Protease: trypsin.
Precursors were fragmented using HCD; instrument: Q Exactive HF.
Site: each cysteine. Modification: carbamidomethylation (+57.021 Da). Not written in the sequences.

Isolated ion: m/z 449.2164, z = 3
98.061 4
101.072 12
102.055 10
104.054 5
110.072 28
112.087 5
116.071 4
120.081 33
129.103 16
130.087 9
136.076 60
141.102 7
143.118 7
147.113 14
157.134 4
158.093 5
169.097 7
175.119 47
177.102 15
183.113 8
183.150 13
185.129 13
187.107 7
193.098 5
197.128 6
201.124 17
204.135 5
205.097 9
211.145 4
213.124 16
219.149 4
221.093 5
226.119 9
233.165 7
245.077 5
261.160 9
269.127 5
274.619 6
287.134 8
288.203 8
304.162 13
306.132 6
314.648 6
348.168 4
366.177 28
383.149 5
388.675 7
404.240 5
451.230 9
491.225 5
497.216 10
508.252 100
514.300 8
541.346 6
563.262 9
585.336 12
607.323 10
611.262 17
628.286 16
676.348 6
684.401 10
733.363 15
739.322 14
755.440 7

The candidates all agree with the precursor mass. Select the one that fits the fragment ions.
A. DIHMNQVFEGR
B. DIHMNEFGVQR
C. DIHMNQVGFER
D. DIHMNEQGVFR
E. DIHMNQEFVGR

Option C. b and y ion matches: 9 for A, 5 for B, 11 for C, 5 for D and 8 for E.

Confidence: high, 99%
Matched peaks: 175.12 = y1 +R, 304.16 = y2 +E, 451.23 = y3 +F, 226.12 = y3++, 508.25 = y4 +G, 607.32 = y5 +V, 366.18 = b3 +DIH, 497.22 = b4 +M, 611.26 = b5 +N, 306.13 = b5++, 739.32 = b6 +Q, 158.09 = y1-NH3, 287.13 = y2-NH3, 491.23 = y4-NH3, 348.17 = b3-H2O, 201.12 = a2, 177.10 = int. GF-CO, 205.10 = int. GF, 383.15 = int. HMN, 101.07 = imm(Q), 102.06 = imm(E), 104.05 = imm(M), 110.07 = imm(H), 112.09 = imm(R-NH3), 120.08 = imm(F)